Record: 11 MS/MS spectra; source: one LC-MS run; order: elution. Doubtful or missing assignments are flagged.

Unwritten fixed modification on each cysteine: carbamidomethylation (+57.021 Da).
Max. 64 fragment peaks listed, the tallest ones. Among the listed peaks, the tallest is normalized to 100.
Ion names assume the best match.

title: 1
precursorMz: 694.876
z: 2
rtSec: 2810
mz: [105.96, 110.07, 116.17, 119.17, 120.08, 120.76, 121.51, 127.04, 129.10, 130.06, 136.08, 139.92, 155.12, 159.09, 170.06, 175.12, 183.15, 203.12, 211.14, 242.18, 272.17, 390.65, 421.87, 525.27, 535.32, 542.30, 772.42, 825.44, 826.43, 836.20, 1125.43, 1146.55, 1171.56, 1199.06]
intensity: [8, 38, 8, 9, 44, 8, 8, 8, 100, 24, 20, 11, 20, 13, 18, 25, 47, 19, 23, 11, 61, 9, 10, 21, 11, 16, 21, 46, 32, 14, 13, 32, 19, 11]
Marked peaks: y1 (175.12), y5 (542.30), y7 (825.44), y10 (1146.55), b2 (242.18), y5-NH3 (525.27), imm Y (136.08), imm W (159.09)
Suggested sequence: KLTGYPWPGNVR as its M+1 isotope (0.85)

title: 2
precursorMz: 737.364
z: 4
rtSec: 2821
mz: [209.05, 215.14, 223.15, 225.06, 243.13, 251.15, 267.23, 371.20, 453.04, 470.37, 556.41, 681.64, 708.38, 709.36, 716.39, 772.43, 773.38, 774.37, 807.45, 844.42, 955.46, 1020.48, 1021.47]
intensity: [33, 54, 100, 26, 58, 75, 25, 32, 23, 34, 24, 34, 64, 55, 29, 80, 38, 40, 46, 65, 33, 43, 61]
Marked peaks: y3 (371.20), y7 (807.45), b2 (251.15), b7 (708.38), b19++ (1020.48), a2 (223.15)
Suggested sequence: HIESAIGHRPHVTMDDGADVVSHLHSK as its M+1 isotope (0.60)

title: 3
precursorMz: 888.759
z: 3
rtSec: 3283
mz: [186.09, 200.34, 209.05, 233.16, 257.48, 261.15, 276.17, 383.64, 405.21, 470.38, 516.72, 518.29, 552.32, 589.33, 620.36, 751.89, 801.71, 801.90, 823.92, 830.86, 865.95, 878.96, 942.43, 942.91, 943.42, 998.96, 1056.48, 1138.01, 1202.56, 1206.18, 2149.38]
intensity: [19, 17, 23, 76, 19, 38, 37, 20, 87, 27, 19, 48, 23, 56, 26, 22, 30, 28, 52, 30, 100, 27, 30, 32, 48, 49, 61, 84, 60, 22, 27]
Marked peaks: y3 (261.15), y5 (405.21), y6 (518.29), y7 (589.33), y18++ (942.43), y19++ (998.96), y20++ (1056.48), y21++ (1138.01), y22+++ (801.71), b4 (552.32), a2 (233.16), internal-FK (276.17)
Suggested sequence: IFKYDITGGRYEESDYHAIGSGGK as its M+1 isotope (0.90)

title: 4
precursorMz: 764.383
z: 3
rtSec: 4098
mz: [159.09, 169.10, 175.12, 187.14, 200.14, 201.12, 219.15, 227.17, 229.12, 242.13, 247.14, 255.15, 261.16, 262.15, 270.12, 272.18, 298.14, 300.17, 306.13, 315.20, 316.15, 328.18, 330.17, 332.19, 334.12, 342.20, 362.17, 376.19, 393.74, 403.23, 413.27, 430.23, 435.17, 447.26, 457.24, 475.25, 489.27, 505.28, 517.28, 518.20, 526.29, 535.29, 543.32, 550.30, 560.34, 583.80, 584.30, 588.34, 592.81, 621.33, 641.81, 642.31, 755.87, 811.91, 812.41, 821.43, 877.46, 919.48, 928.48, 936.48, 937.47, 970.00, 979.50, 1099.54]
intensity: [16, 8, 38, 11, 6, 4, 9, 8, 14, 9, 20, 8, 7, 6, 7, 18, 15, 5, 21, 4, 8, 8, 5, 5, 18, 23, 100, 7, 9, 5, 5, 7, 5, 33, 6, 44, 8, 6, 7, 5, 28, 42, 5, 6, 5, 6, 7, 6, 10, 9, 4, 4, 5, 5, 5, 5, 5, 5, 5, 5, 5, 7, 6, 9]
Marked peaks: y1 (175.12), y6++ (393.74), y9++ (535.29), y10++ (592.81), y15++ (877.46), b2 (334.12), b3 (435.17), y9-H2O++ (526.29), y10-H2O++ (583.80), y10-NH3++ (584.30), y11-NH3++ (641.81), y13-NH3++ (755.87), y14-H2O++ (811.91), y14-NH3++ (812.41), y16-NH3++ (919.48), y17-NH3++ (970.00), b2-CH4SO (270.12), b4-H2O (518.20), a2 (306.13), internal-LLD (342.20), imm W (159.09), y11-NH3++ isotope (642.31)
Suggested sequence: M(ox)WTTLLLDDDPADRDAIRR as its M+2 isotope (0.50); MW(ox)TTLLLDDDPADRDAIRR as its M+2 isotope (0.30)
Localization is not certain.

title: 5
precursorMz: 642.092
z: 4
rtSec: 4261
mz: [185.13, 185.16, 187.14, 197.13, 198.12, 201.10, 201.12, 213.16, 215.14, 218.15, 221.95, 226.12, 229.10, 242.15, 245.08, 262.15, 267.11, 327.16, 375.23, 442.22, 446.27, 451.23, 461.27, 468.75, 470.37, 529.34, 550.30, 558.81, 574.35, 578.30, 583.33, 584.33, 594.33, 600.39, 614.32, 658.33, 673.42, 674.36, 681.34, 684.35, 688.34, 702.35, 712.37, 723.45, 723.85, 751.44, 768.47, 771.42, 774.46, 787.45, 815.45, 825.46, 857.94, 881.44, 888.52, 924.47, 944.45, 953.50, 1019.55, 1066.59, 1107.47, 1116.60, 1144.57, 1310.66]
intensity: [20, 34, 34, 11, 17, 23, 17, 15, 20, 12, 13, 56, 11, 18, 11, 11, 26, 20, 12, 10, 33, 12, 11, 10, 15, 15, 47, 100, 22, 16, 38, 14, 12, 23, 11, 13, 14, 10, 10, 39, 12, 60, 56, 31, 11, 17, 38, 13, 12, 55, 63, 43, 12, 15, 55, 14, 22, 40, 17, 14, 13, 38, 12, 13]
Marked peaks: y2 (262.15), y3 (375.23), y4 (446.27), y5 (583.33), y6 (712.37), y7 (825.46), y8 (953.50), y9 (1066.59), y11 (1310.66), b6 (702.35), b7 (815.45), y8-NH3++ (468.75), b2-H2O (229.10), b6-H2O (684.35), b7-CH4SO (751.44), a6 (674.36), a7 (787.45), internal-PQT (327.16), internal-IEHA (451.23)
Suggested sequence: M(ox)VRPTTIPQTLDELQIEHAISR as its M+1 isotope (0.98)

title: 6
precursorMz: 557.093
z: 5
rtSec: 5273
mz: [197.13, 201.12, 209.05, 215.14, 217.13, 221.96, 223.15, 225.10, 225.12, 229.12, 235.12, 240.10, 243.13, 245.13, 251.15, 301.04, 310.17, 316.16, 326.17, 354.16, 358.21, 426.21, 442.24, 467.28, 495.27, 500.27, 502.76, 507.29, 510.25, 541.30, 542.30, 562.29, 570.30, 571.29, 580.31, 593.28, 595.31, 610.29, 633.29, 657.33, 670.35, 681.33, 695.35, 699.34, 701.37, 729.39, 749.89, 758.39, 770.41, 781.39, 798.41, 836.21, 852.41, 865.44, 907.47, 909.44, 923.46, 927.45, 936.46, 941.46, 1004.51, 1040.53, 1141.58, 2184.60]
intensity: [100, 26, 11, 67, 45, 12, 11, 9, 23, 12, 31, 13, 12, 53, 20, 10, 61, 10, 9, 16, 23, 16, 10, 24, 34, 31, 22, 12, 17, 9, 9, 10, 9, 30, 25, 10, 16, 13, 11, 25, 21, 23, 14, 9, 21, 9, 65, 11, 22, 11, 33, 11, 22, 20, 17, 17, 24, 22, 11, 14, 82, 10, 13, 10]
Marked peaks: y2 (310.17), y4 (510.25), y5 (657.33), y6 (770.41), y7 (907.47), y8 (1004.51), y8++ (502.76), y9 (1141.58), y9++ (571.29), y11++ (701.37), y12++ (749.89), y12+++ (500.27), b2 (243.13), b8 (941.46), b9 (1040.53), y9-H2O++ (562.29), b2-H2O (225.12), b3-H2O (354.16), b7-H2O (852.41), b8-H2O (923.46), a2 (215.14), internal-VE-CO (201.12), internal-PF-CO (217.13), internal-LH-CO (223.15), internal-VE (229.12), internal-HP (235.12), internal-PF (245.13), internal-LH (251.15), internal-LPF (358.21), internal-VRDA (442.24), internal-PFLH (495.27), internal-PHLFAE (695.35)
Suggested sequence: ELEQVRDAVELPFLHPHLFAEYK as its M+1 isotope (0.99)

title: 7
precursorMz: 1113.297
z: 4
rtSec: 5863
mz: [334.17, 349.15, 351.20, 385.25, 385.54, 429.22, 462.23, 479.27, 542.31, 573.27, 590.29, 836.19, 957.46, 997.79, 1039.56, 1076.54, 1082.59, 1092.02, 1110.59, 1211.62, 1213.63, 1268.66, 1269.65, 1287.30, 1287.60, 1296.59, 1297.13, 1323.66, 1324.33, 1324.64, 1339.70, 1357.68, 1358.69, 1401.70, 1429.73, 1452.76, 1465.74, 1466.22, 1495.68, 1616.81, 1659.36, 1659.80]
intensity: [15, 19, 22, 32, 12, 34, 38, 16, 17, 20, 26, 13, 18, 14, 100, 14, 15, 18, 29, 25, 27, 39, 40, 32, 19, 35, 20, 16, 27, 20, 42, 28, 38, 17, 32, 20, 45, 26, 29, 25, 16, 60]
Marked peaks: y3 (385.25), y8 (1039.56), y9 (1110.59), y10 (1211.62), y11 (1268.66), y12 (1339.70), y13 (1452.76), y24++ (1401.70), y26++ (1465.74), y30++ (1659.80), y35+++ (1287.30), b3 (334.17), b4 (462.23), b5 (590.29), b5-NH3 (573.27), b24-NH3++ (1287.60), internal-GYQ (349.15), internal-PVTM (429.22)
Suggested sequence: LGYQQPVTMISADDAGPYDRPN(deam)ISKDYLAGTAPEEWIPLR as its M+1 isotope (0.60); LGYQQPVTMISADDAGPYDRPNISKDYLAGTAPEEWIPLR as its M+2 isotope (0.25)
The extra dalton could be deamidation or an isotope peak.

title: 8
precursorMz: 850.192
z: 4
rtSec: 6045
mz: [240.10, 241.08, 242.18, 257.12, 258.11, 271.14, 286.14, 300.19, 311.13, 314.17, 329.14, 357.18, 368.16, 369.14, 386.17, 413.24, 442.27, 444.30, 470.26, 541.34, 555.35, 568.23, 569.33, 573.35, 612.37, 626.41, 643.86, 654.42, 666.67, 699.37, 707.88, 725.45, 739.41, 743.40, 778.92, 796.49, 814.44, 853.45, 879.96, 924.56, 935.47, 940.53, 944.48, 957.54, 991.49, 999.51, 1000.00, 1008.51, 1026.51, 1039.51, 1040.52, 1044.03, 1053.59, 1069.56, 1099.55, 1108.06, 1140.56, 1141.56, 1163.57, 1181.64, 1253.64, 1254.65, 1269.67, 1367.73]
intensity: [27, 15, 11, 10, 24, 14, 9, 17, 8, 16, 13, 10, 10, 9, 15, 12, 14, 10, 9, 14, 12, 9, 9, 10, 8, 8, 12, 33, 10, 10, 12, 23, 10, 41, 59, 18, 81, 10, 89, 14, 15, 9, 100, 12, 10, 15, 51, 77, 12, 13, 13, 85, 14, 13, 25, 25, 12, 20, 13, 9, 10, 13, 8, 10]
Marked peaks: y3 (444.30), y4 (573.35), y8 (957.54), y11++ (643.86), y12++ (707.88), y13++ (743.40), y14++ (778.92), y15++ (814.44), y16++ (879.96), y17++ (944.48), y18++ (1008.51), y19++ (1044.03), y20++ (1108.06), b2 (242.18), b4 (442.27), b5 (555.35), b6 (654.42), b7 (725.45), b8 (796.49), b9 (924.56), b10 (1053.59), b11 (1181.64), y8-NH3 (940.53), y9-NH3 (1069.56), y11-NH3 (1269.67), y12-NH3++ (699.37), y17-H2O++ (935.47), y18-H2O++ (999.51), y18-NH3++ (1000.00), y20-NH3++ (1099.55), y21-NH3++ (1163.57), internal-QE-H2O (240.10), internal-QQ (257.12), internal-QE (258.11), internal-AAQ (271.14), internal-AQE-H2O (311.13), internal-AEL (314.17), internal-AQE (329.14), internal-QEQ-H2O (368.16), internal-QEQ (386.17), internal-AELV (413.24)
Suggested sequence: IKAELVAAQEQQAQEMAAAQTVEAALEELRR as its M+2 isotope (0.99)

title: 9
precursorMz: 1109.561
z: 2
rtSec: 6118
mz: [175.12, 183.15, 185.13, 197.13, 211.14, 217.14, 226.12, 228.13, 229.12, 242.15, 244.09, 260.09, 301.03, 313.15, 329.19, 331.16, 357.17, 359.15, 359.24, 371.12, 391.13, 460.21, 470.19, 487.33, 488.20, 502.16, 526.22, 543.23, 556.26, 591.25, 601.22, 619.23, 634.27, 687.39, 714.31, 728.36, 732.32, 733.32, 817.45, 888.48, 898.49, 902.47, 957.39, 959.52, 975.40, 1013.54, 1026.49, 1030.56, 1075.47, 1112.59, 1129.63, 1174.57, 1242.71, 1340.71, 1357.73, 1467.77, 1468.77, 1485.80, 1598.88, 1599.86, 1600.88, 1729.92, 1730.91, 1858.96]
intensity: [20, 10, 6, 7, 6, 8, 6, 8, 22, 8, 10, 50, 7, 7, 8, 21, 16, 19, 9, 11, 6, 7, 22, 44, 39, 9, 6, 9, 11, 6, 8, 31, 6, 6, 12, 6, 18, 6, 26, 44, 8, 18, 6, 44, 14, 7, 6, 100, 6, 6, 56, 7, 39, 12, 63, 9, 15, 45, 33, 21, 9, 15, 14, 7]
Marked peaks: y4 (487.33), y7 (817.45), y8 (888.48), y9 (959.52), y10 (1030.56), y11 (1129.63), y12 (1242.71), y13 (1357.73), y14 (1485.80), y15 (1598.88), y16 (1729.92), y17 (1858.96), b3 (260.09), b4 (359.15), b5 (488.20), b6 (619.23), b7 (732.32), b9 (975.40), y10-NH3 (1013.54), y11-NH3 (1112.59), y13-NH3 (1340.71), y14-H2O (1467.77), y14-NH3 (1468.77), b5-H2O (470.19), b6-H2O (601.22), b7-H2O (714.31), b9-H2O (957.39), a4 (331.16), internal-AL (185.13), internal-VE (229.12), internal-LQ (242.15), internal-QD (244.09), internal-LQD (357.17)
Suggested sequence: SGDVEMLQDLVAAATNDALRK as its M+1 isotope (0.99)

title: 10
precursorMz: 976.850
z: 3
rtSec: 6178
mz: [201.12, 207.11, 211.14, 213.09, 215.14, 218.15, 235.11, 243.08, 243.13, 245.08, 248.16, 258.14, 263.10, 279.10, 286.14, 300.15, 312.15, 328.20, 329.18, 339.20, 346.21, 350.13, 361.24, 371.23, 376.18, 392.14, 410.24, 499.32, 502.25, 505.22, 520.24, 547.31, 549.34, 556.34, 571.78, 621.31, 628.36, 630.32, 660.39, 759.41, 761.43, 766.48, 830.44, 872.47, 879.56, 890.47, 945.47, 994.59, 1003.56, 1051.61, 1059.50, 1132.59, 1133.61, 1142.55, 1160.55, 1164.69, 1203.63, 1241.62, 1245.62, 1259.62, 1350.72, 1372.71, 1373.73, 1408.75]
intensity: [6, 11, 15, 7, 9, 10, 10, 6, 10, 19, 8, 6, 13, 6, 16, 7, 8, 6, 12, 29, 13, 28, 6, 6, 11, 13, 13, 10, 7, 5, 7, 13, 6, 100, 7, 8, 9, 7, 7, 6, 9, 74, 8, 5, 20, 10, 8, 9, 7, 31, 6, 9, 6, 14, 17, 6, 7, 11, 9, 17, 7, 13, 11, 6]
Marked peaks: y2 (218.15), y3 (346.21), y5 (556.34), y7 (766.48), y8 (879.56), y9 (994.59), y10 (1051.61), y11 (1164.69), y13 (1408.75), b5 (499.32), b6 (628.36), b7 (759.41), b8 (830.44), b9 (945.47), b11 (1059.50), b12 (1160.55), b13 (1259.62), b13++ (630.32), b14 (1372.71), y2-NH3 (201.12), y3-H2O (328.20), y3-NH3 (329.18), b12-H2O (1142.55), b12-H2O++ (571.78), b13-H2O (1241.62), b13-H2O++ (621.31), internal-LP (211.14), internal-IE-CO (215.14), internal-FD-CO (235.11), internal-IE (243.13), internal-DE (245.08), internal-SGL (258.14), internal-FD (263.10), internal-IGD (286.14), internal-EIG (300.15), internal-PLQ (339.20), internal-SGLI (371.23), internal-LFD (376.18), internal-FDE (392.14), internal-PLQA (410.24), internal-LFDE (505.22), internal-PLPLQ (549.34)
Suggested sequence: KSGLIEMADGGTVLFDEIGDLPLPLQAK as its M+1 isotope (0.99)

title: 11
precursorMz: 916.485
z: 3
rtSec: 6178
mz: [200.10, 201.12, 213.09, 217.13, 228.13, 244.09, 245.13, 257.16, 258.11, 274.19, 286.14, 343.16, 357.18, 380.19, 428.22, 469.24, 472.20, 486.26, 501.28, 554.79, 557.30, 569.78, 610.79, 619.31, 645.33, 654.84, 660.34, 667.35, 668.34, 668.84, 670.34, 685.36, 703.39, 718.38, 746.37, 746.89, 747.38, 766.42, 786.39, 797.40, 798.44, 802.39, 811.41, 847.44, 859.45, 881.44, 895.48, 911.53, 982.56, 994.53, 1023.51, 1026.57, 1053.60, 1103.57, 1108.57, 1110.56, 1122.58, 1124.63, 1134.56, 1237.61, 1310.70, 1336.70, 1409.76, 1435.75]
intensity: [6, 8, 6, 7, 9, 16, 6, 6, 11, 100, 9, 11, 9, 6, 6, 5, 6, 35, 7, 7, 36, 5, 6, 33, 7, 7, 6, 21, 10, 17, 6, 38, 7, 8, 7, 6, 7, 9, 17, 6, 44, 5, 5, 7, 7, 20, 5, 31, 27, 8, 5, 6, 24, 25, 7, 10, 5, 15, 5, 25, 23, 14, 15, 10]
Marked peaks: y2 (274.19), y4 (486.26), y5 (557.30), y6 (685.36), y7 (798.44), y8 (911.53), y9 (982.56), y10 (1053.60), y11 (1124.63), y13 (1310.70), y14 (1409.76), b4 (428.22), b7 (667.35), b8 (766.42), b9 (881.44), b10 (994.53), b11 (1108.57), b11++ (554.79), b12 (1237.61), b12++ (619.31), b13 (1336.70), b13++ (668.84), b14 (1435.75), b14++ (718.38), b15++ (746.89), b16++ (811.41), y2-NH3 (257.16), y4-NH3 (469.24), y6-NH3 (668.34), b12-NH3++ (610.79), b13-NH3++ (660.34), internal-QA (200.10), internal-PD (213.09), internal-LN (228.13), internal-NE (244.09), internal-GEA (258.11), internal-AVD (286.14), internal-DLN (343.16), internal-LNE (357.18), internal-DLNE (472.20)
Suggested sequence: VDGRPAAVDLNEVVGEAAALLQAPDVR as its M+2 isotope (0.99)

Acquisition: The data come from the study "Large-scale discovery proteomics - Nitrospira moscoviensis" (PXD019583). Species of origin: Nitrospira moscoviensis. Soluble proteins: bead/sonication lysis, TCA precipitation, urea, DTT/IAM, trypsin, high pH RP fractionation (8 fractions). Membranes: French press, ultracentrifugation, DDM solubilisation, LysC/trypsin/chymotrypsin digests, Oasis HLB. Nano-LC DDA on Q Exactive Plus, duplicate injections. Conditions of this sample: run type: fraction series; strain: M-1; genome: NZ_CP011801.1; material: cells; medium: NOB mineral salts medium with nitrite; setting: membrane bioreactor, steady state; extract: soluble protein fraction, high pH reversed-phase fractionated; fraction: high pH fraction 6. The peptides result from digestion with trypsin.